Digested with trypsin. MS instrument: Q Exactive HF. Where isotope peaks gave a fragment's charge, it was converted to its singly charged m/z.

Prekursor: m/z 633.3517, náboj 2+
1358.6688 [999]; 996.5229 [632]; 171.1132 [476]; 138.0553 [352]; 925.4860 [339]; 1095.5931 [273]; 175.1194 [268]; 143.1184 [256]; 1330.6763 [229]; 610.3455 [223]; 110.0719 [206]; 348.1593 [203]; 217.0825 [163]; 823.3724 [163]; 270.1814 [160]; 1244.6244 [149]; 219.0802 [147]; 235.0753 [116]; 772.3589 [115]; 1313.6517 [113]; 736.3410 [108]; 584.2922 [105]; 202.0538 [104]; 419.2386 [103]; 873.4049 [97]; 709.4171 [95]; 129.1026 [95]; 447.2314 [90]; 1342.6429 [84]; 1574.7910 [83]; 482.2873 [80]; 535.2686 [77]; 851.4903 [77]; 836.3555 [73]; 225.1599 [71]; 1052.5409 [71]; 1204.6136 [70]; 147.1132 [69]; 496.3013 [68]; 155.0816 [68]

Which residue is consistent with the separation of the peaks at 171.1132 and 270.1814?
The gap is 99.0682, which matches valine (V), residue mass 99.0684.

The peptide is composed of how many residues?
A total of 12 residues.

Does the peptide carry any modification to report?
Negative.

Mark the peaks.
y1+ +R = 175.1194, y4+ +HAI = 496.3013, y5+ +N = 610.3455, y6+ +V = 709.4171, y8+ +DT = 925.4860, y9+ +A = 996.5229, y10+ +V = 1095.5931, b2+ +VA = 171.1132, b3+ +V = 270.1814, a2+ = 143.1184, int DT = 217.0825, Imm-H = 110.0719

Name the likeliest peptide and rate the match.
VAVADTVNHAIR
Estimated confidence: 0.99
Lower-ranked matches: none close

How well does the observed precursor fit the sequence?
Error in ppm: +0.1 (calculated m/z 633.3517).

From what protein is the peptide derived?
Thiol-disulfide oxidoreductase YkuV (ykuV, A0ABY3Z2H3), residues 246 to 257.